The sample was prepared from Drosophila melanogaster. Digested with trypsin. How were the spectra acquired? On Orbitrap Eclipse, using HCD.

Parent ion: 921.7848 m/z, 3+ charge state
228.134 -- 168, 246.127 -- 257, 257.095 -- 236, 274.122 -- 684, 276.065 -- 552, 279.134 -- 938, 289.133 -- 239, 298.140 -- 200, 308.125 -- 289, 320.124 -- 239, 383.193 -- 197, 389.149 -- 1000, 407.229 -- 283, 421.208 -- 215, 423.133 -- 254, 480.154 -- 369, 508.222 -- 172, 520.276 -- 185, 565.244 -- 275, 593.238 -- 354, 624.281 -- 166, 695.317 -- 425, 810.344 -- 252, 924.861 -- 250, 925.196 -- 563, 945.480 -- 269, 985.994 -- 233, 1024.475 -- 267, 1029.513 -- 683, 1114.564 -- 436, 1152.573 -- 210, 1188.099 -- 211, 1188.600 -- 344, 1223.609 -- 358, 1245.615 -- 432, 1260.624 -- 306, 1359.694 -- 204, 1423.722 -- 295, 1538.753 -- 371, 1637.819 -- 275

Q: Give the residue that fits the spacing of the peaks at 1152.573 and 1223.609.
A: The gap equals 71.036 and corresponds to alanine (A), which has a residue mass of 71.037.

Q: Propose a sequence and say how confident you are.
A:
#1 IC[+57.0215]DFGISGYLVDSIAKTIDAGC[+57.0215]KPY (almost certain)

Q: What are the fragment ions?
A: a2+ 246.127 | b2+ 274.122 | internal C[+57.0215]D 276.065 | y2+ 279.134 | internal C[+57.0215]K 289.133 | internal SGY 308.125 | internal DFG 320.124 | b3+ 389.149 | y3+ 407.229 | internal ISGY 421.208 | internal C[+57.0215]DF 423.133 | internal C[+57.0215]DFG 480.154 | a5+ 565.244 | b5+ 593.238 | y5+ 624.281 | y6+ 695.317 | y7+ 810.344 | y18++ 985.994 | y9+ 1024.475 | y19++ 1029.513 | y21++ 1114.564 | y10+ 1152.573 | y22++ 1188.099 | y22++ isotope 1188.600 | y11+ 1223.609 | y23++ 1245.615 | y13+ 1423.722 | y14+ 1538.753 | y15+ 1637.819

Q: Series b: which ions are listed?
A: b2, b3 and b5.